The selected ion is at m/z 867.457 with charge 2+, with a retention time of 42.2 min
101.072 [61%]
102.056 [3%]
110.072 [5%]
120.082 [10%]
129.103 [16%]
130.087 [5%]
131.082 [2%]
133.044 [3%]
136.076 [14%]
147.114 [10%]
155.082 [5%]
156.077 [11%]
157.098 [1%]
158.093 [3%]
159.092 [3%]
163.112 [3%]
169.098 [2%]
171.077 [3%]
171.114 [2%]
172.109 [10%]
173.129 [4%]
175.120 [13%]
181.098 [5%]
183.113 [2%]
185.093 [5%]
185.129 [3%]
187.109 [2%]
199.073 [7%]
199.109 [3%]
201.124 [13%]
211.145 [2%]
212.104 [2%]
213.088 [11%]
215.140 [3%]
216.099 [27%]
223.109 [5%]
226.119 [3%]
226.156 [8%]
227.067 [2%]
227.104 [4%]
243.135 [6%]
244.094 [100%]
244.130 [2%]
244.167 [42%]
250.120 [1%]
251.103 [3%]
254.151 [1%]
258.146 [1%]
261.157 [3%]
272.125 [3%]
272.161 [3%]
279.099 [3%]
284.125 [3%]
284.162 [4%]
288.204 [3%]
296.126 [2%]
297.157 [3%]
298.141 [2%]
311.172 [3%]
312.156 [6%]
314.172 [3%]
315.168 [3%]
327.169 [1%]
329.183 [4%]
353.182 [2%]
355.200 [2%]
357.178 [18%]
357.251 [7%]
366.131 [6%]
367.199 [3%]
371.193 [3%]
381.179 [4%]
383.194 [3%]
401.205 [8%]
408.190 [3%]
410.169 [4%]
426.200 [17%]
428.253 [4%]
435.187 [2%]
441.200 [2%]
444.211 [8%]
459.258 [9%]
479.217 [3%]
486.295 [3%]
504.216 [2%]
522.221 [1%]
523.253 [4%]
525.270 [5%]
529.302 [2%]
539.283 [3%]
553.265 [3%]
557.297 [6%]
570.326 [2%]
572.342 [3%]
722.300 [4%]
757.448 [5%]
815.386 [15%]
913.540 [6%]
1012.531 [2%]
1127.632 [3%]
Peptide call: [+57.0215]-ADLSYDVGVSALEIPK
Posterior probability: 0.75
What each peak is:
a(1)	101.072
Imm-E	102.056
y(1)-H2O	129.103
y(1)-NH3	130.087
Imm-Y	136.076
y(1)	147.114
internal VG	157.098
internal VS-H2O	169.098
internal LS-CO	173.129
internal LS-H2O	183.113
internal AL	185.129
internal VS	187.109
internal LS	201.124
internal IP	211.145
internal LE-CO	215.140
a(2)	216.099
internal SY-CO	223.109
internal GVS-H2O	226.119
y(2)-H2O	226.156
internal LE	243.135
b(2)	244.094
internal GVS	244.130
y(2)	244.167
internal SY	251.103
internal SAL-H2O	254.151
internal VSA	258.146
internal DVG	272.125
internal SAL	272.161
internal YD	279.099
internal ALE	314.172
internal GVSA	315.168
a(3)	329.183
b(3)	357.178
y(3)	357.251
internal SYD	366.131
internal DVGV	371.193
internal SALE	401.205
b(4)-H2O	426.200
internal YDVG	435.187
b(4)	444.211
internal DLSY	479.217
y(4)	486.295
b(6)	722.300
y(7)	757.448
y(9)	913.540
y(11)	1127.632

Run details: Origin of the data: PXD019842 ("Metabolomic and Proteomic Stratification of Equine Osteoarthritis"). In terms of species, the sample is from Equus caballus. Sample conditions: material: synovial fluid; extract: native (no depletion). The digest was prepared with trypsin. Tandem mass spectra were obtained on Q Exactive.